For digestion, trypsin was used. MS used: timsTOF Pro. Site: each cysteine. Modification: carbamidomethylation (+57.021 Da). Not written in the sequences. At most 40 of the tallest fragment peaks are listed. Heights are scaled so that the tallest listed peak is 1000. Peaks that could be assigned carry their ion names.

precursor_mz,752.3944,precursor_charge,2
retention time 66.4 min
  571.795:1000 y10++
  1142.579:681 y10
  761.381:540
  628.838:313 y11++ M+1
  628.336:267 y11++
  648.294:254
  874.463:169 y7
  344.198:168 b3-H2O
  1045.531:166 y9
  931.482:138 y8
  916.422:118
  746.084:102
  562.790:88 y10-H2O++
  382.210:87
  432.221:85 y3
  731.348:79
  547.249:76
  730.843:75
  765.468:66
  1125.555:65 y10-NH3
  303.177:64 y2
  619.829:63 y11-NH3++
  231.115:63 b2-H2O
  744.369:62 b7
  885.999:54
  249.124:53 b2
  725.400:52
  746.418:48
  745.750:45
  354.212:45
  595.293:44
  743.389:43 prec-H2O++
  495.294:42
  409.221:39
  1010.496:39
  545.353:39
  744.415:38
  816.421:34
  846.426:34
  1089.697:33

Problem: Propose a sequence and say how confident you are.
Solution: FTLPNGNLSKEQR (90%)

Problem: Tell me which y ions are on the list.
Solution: y2, y3, y7, y8, y9, y10 and y11.

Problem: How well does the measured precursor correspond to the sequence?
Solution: The calculated value is m/z 752.3993, and the resulting error is -6.6 ppm.

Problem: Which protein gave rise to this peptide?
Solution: phytanoyl-CoA dioxygenase (XAT740_LOCUS27169, A0A815B7Y4, Adineta ricciae), residues 43 to 55; the same sequence is also encoded elsewhere (other genes: 1).

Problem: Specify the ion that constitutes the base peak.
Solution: m/z 571.795 is labelled y10++, which refers to the last 10 residues (PNGNLSKEQR), charge 2+.